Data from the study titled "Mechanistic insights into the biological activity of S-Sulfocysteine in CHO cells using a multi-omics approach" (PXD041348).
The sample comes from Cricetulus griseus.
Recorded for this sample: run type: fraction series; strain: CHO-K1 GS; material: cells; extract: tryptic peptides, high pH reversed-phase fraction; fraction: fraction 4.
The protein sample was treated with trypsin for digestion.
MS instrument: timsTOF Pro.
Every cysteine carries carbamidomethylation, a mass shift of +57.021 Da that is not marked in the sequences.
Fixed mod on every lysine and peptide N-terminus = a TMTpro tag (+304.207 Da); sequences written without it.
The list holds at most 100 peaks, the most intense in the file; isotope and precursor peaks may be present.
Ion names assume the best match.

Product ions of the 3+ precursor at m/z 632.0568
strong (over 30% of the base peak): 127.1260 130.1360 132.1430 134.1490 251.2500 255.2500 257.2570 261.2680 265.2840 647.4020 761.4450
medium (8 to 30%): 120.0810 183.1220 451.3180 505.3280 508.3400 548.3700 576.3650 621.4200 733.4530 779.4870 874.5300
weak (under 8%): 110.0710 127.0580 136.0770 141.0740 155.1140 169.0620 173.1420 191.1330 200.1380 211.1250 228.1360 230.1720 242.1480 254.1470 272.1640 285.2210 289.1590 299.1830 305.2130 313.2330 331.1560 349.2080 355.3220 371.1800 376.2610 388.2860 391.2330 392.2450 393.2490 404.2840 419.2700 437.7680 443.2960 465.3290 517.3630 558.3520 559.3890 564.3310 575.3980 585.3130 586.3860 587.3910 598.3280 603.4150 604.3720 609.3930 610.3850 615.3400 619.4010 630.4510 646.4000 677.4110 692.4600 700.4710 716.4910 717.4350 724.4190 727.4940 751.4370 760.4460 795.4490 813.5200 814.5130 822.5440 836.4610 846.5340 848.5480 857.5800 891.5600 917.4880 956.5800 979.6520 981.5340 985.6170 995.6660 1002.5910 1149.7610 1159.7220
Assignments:
451.3180 → y1
508.3400 → y2
621.4200 → y3
692.4600 → y4
779.4870 → y5
392.2450 → b1
505.3280 → b2
576.3650 → b3
647.4020 → b4
761.4450 → b5
874.5300 → b6
1002.5910 → b7
603.4150 → y3-H2O
558.3520 → b3-H2O
548.3700 → a3
733.4530 → a5
846.5340 → a6
242.1480 → int. ALG
305.2130 → intact tag
127.1260 → reporter ion
130.1360 → reporter ion
132.1430 → reporter ion
134.1490 → reporter ion
Sequences that fit:
  SLAANLQLSALGK, probability 99%
Modified residues: only the fixed ones
Precursor error: -3.1 ppm
Backbone bonds with an ion: 12 of 12
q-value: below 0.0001
Observed mass: 1893.149 Da